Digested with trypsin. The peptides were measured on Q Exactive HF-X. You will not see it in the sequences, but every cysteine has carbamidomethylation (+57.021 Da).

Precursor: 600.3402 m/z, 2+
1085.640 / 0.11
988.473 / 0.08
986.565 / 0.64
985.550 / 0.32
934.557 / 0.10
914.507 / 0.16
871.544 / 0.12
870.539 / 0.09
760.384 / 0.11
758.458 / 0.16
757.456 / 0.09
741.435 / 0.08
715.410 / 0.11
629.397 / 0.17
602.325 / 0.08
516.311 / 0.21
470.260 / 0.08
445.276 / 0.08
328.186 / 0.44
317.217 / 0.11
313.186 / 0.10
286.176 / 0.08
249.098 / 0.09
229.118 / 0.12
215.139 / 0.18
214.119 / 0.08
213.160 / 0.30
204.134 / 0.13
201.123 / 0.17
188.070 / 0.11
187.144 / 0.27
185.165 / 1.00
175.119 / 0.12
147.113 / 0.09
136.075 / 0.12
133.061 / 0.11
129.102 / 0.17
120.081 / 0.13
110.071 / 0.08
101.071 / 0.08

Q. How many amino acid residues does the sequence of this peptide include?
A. 11 amino acid residues.

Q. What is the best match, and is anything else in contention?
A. {"TLAAQLANELR": "confident"}

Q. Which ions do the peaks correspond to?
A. 985.55 y9, 187.14 a2, 215.14 b2, 914.51 y8, 175.12 y1, 715.41 y6, 101.07 Imm-Q, 602.33 y5, 286.18 b3
Probably mixed in: IVDIQLAQLGK [z=2] - 147.11 y1, 204.13 y2, 213.16 b2, 317.22 y3, 328.19 b3, 445.28 y4, 516.31 y5, 629.40 y6, 757.46 y7, 870.54 y8